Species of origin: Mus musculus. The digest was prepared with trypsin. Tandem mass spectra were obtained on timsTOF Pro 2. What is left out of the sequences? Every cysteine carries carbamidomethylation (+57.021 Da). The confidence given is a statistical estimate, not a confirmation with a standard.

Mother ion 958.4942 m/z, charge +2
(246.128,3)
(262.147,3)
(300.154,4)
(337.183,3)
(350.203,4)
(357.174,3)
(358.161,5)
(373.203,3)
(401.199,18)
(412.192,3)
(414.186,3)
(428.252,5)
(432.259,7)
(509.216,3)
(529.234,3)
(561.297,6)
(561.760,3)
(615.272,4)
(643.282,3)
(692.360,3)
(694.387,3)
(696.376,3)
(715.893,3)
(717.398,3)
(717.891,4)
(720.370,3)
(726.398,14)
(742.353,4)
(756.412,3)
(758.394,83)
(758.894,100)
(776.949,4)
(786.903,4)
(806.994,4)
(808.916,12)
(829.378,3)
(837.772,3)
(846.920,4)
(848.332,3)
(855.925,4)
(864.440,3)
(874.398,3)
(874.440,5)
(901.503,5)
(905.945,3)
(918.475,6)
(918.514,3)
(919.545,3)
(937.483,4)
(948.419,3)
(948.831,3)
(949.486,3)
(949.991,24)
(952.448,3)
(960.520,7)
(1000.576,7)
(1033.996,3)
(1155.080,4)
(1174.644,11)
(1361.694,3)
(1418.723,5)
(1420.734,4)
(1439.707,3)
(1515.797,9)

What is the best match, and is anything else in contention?
1. AVETPPM(ox)SSVNLLEGLSR (confident)

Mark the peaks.
- y2, 262.147
- b3, 300.154
- b4, 401.199
- y4, 432.259
- y5, 561.297
- y14-CH4SO^2, 726.398
- b7, 742.353
- y14^2, 758.394
- y14^2 iso1, 758.894
- y15^2, 808.916
- b8, 829.378
- y16-H2O^2, 864.440
- y8, 901.503
- p-H2O^2, 949.486
- p-NH3^2, 949.991
- y9, 1000.576
- y11, 1174.644
- y13, 1418.723
- b14-CH4SO, 1420.734
- y14, 1515.797

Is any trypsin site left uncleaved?
Count: 0.